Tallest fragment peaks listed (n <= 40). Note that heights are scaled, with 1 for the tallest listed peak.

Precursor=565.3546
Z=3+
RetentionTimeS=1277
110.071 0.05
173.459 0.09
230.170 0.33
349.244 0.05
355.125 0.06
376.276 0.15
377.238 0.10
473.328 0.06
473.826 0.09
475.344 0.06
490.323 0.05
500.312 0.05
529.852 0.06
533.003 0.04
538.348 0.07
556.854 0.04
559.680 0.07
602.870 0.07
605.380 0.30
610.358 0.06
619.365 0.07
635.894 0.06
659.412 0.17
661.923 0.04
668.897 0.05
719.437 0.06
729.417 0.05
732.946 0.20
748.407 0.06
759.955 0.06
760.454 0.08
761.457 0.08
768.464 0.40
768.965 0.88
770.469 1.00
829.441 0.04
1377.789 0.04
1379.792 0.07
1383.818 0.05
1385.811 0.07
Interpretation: (tmt)-FLEENK(tmt)VK(tmt), probability 99%
Chemical formula: C70[13C]12H135N14[15N]3O20
Precursor error: +2.2 ppm
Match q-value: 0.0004
From protein: Arfaptin-1 (ARFIP1, P53367)
Order not shown by the fragments: N5-K6
Fragment annotation: 230.170 cleaved tag; 349.244 a1+; 376.276 y1+; 377.238 b1+; 473.826 y4++; 475.344 y2+; 490.323 b2+; 538.348 y5++; 559.680 precursor-NH3+++; 602.870 y6++; 610.358 b6++; 619.365 b3+; 659.412 y7++; 748.407 b4+

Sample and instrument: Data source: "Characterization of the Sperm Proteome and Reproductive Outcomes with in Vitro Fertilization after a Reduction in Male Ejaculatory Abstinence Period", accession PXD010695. Organism of origin: Homo sapiens. Conditions of this sample: material: sperm from semen; clinical group: normal. Protease: trypsin. The instrument in this experiment was Orbitrap Fusion; ions were fragmented by HCD.